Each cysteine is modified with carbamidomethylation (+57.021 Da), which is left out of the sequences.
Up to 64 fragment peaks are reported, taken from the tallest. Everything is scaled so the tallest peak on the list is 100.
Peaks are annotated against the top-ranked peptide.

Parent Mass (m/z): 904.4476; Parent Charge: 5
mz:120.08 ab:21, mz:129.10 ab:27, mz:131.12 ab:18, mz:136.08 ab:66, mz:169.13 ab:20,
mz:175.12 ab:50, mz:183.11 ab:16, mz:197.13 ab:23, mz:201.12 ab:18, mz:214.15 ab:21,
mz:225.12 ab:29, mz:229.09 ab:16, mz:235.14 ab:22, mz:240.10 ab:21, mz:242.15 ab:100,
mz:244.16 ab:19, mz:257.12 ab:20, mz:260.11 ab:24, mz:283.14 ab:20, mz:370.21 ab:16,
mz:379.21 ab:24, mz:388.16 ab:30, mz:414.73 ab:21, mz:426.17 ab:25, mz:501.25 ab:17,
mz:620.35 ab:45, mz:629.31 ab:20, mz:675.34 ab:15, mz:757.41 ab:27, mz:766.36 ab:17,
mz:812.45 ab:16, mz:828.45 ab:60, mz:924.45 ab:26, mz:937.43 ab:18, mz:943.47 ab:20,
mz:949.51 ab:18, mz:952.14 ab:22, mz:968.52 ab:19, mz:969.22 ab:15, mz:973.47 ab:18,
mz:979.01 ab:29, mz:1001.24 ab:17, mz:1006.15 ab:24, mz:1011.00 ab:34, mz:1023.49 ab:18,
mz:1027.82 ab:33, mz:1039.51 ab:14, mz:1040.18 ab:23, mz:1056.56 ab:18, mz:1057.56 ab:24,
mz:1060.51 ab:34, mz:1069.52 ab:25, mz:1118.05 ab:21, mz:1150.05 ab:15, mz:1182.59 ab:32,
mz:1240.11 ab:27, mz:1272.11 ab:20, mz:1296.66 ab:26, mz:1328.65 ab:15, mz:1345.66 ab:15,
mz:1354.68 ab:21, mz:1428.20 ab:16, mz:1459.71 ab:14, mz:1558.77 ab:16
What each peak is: 175.12 = y1, 620.35 = y5, 757.41 = y6, 379.21 = y6(2+), 828.45 = y7, 414.73 = y7(2+), 943.47 = y8, 1056.56 = y9, 1011.00 = y17(2+), 1150.05 = y19(2+), 1060.51 = y26(3+), 242.15 = b2, 501.25 = b4, 629.31 = b5, 952.14 = b23(3+), 1558.77 = b25(2+), 1039.51 = b25(3+), 979.01 = y17-64(2+), 1118.05 = y19-64(2+), 225.12 = b2-17, 214.15 = a2, 229.09 = NN internal, 257.12 = QQ internal, 260.11 = QM internal, 370.21 = QQL internal, 388.16 = QMQ internal, 426.17 = YFD internal, 120.08 = immonium F, 136.08 = immonium Y, 1057.56 = y9+i
Possible peptides:
#1 LQMQQLQQNNIVYFDLDKYDIRSDFAQM[Oxidation]LDAHANFLR | 0.90
Formula: C200H305N55O61S2
Protein: Peptidoglycan-associated lipoprotein (pal, P0A913)
Residues: 60-96
Neutral mass: 4517.202 Da
Residues whose order the peaks leave open: L1-Q2, M3-Q4, L6-I11, V12-K18, Y19-D20, I21-S23, D24-F25, A26-M28, A33-L36

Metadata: Sample origin: Escherichia coli. Recorded for this sample: run type: fraction series; strain: K12; material: cells; treatment: photo-leucine labelling and in-cell UV crosslinking; dose: 0.75 mM photo-leucine; time: 22 h growth; medium: M9 minimal medium with 0.2% glucose; extract: membrane fraction, crosslinked peptides enriched by SCX and SEC; fraction: SCX18_SEC6. Digested with trypsin. Note that the instrument was Orbitrap Fusion Lumos.